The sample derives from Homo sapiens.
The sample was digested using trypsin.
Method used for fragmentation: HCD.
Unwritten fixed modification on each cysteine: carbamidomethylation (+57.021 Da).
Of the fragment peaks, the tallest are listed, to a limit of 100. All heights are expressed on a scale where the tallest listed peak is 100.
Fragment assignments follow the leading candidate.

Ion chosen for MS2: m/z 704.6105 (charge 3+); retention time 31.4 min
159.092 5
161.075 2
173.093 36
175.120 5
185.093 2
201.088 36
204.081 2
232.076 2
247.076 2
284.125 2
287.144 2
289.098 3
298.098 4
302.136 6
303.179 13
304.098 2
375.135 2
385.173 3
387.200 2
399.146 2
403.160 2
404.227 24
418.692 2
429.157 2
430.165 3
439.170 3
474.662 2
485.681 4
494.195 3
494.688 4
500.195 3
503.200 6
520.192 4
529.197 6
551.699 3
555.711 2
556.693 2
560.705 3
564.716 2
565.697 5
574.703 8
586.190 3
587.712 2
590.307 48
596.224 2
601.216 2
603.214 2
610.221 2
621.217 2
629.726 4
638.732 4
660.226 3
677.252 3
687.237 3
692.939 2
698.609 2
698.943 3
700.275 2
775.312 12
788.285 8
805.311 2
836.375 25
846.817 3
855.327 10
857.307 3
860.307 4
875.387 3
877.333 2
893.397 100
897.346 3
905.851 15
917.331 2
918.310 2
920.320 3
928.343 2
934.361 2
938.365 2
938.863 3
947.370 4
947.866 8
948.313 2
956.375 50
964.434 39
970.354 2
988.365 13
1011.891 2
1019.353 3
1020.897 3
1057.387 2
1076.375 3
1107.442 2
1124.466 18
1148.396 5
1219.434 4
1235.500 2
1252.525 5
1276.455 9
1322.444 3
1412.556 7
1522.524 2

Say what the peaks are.
175.120 → y1+ +R
303.179 → y3+ +GA
404.227 → y4+ +T
590.307 → y5+ +W
836.375 → y7+ +MD
418.692 → y7++
893.397 → y8+ +G
964.434 → y9+ +A
1124.466 → y10+ +C
1252.525 → y11+ +Q
1412.556 → y12+ +C
775.312 → y13++ +H
855.327 → y14++ +C
905.851 → y15++ +T
956.375 → y16++ +T
1020.897 → y17++ +E
201.088 → b2+ +AE
302.136 → b3+ +T
700.275 → b6+ +TCH
860.307 → b7+ +C
988.365 → b8+ +Q
494.688 → b8++
1148.396 → b9+ +C
574.703 → b9++
1219.434 → b10+ +A
610.221 → b10++
1276.455 → b11+ +G
638.732 → b11++
1522.524 → b13+ +MD
387.200 → y4-NH3+
287.144 → y5-NH3++
875.387 → y8-H2O+
1107.442 → y10-NH3+
1235.500 → y11-NH3+
846.817 → y14-NH3++
897.346 → y15-NH3++
947.370 → y16-H2O++
947.866 → y16-NH3++
1011.891 → y17-H2O++
284.125 → b3-H2O+
385.173 → b4-H2O+
970.354 → b8-H2O+
485.681 → b8-H2O++
565.697 → b9-H2O++
601.216 → b10-H2O++
629.726 → b11-H2O++
173.093 → a2+
698.609 → parent-H2O+++
698.943 → parent-NH3+++
204.081 → internal CA-CO
232.076 → internal CA
247.076 → internal MD
289.098 → internal CQ
298.098 → internal CH
304.098 → internal GMD
375.135 → internal AGMD
399.146 → internal TCH
403.160 → internal DWT
500.195 → internal TTCH
586.190 → internal CHCQ
159.092 → imm. W

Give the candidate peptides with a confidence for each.
AETTCHCQCAGMDWTGAR (almost certain, 99%)